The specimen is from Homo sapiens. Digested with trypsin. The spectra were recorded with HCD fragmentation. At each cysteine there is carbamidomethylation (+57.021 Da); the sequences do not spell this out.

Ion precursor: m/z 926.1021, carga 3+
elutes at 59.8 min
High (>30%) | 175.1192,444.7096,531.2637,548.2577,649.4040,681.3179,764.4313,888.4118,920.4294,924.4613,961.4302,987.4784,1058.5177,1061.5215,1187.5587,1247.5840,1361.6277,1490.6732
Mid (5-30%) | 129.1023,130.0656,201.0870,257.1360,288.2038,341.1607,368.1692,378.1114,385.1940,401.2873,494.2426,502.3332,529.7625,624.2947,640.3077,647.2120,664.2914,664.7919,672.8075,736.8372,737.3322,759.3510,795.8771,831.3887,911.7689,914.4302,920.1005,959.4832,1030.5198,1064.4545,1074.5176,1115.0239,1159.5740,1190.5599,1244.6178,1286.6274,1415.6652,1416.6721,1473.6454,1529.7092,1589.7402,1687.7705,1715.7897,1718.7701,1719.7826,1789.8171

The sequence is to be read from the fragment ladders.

With a charge of 3+, the precursor at m/z 926.1021 amounts to 2775.284 Da as a neutral molecule.

y series, reading in from the C-terminus, initial value water plus a proton (19.018):
y1 175.1192: +156.1014 = R
y2 288.2038: +113.0846 = L/I
y3 401.2873: +113.0835 = L/I
y4 502.3332: +101.0459 = T
y5 649.4040: +147.0708 = F
y6 764.4313: +115.0273 = D
y7 924.4613: +160.0300 = C(+57.02)
y8 1061.5215: +137.0602 = H
y9 1190.5599: +129.0384 = E
y10 1247.5840: +57.0241 = G
y11 1361.6277: +114.0437 = N
y12 1490.6732: +129.0455 = E
y13 1589.7402: +99.0670 = V
y14 1718.7701: +129.0299 = E
y15 1789.8171: +71.0470 = A
Going from the last y ion to the whole peptide (MH+): 986.47 = residues left unassigned

Start at 1.007 (a proton) and follow the b series from the N-terminus:
b2 257.1360: +256.1287 = possibly Q + Q
b3 385.1940: +128.0580 = Q
b4 548.2577: +163.0637 = Y
b6 831.3887: +283.1310 = a gap that fits P + W (order open)
b7 888.4118: +57.0231 = G
b8 987.4784: +99.0666 = V
b9 1058.5177: +71.0393 = A
b10 1187.5587: +129.0410 = E
b11 1286.6274: +99.0687 = V
b12 1415.6652: +129.0378 = E
b13 1529.7092: +114.0440 = N
b(n) 1715.7897: +186.0805 = a gap that fits W, or A + D, or E + G, or S + V (order open)

Sequence with mass gaps: [gap 256.1287]QY[gap 283.1310]GVAEVENGEHCDFTLLR. Each L may be isoleucine.

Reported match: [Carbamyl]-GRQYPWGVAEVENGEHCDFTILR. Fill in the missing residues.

The gap of 256.1287 is [Carbamyl]-GR, calculated 256.128.
The gap of 283.1310 is PW, calculated 283.132.
The peptide's calculated mass is 2775.282 Da.

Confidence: very high
What each peak is:
m/z 924.4613: y7
m/z 888.4118: b7
m/z 1187.5587: b10
m/z 548.2577: b4
m/z 1061.5215: y8
m/z 920.4294: parent-NH3³⁺
m/z 987.4784: b8
m/z 531.2637: y8²⁺
m/z 1490.6732: y12
m/z 649.4040: y5
m/z 1361.6277: y11
m/z 1247.5840: y10
m/z 444.7096: b7²⁺
m/z 764.4313: y6
m/z 175.1192: y1
m/z 1058.5177: b9
m/z 681.3179: y11²⁺
m/z 494.2426: b8²⁺
m/z 831.3887: b6
m/z 201.0870: int. AE
m/z 257.1360: b2
m/z 1715.7897: b15
m/z 1416.6721: b12 13C
m/z 1589.7402: y13
m/z 1286.6274: b11
m/z 920.1005: parent-H2O³⁺
m/z 1415.6652: b12
m/z 1473.6454: y12-NH3
m/z 529.7625: b9²⁺
m/z 1789.8171: y15
m/z 959.4832: a8
m/z 288.2038: y2
m/z 624.2947: y10²⁺
m/z 1030.5198: a9
m/z 1719.7826: y14 13C
m/z 1115.0239: y19²⁺
m/z 385.1940: b3
m/z 502.3332: y4
m/z 341.1607: int. PWG
m/z 401.2873: y3
m/z 1190.5599: y9
m/z 1064.4545: b18²⁺
m/z 640.3077: int. PWGVAE
m/z 1529.7092: b13
m/z 368.1692: b3-NH3
m/z 1718.7701: y14
m/z 737.3322: y12-NH3²⁺
m/z 672.8075: y11-NH3²⁺
m/z 736.8372: y12-H2O²⁺